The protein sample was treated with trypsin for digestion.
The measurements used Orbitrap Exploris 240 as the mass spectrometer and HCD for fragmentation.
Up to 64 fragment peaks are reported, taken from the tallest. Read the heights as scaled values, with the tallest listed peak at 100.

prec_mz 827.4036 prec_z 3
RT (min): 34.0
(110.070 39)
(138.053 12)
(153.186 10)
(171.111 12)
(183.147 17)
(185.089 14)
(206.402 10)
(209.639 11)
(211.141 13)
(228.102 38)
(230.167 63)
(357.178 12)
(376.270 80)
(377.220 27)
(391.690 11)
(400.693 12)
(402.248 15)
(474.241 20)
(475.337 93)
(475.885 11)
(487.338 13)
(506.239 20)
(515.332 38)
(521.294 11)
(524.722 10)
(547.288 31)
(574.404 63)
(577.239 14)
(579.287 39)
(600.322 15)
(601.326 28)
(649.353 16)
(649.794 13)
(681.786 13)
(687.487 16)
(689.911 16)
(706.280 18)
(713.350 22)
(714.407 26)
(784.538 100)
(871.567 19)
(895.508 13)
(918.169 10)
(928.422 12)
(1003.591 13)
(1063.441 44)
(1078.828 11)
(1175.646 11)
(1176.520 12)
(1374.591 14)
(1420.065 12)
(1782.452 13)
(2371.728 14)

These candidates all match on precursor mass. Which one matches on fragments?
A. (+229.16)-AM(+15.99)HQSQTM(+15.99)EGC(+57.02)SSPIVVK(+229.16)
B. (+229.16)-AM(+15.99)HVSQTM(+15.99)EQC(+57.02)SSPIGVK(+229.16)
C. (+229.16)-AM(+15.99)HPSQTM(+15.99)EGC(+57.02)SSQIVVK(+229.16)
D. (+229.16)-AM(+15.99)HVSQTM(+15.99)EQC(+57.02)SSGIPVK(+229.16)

Candidate A. A count of matched b and y ions gives 11 for A, 2 for B, 4 for C and 2 for D.

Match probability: 99%
Assignments: 110.070 [Imm-H], 183.147 [internal PI-CO], 185.089 [internal SP], 211.141 [internal PI], 230.167 [whole tag], 357.178 [b4^2], 376.270 [y1], 391.690 [b5-H2O^2], 400.693 [b5^2], 475.337 [y2], 506.239 [b7-H2O^2], 521.294 [b3-CH4SO], 574.404 [y3], 649.353 [b4-CH4SO], 681.786 [b10^2], 687.487 [y4], 713.350 [b4], 784.538 [y5], 871.567 [y6], 1175.646 [y9], 1176.520 [b8]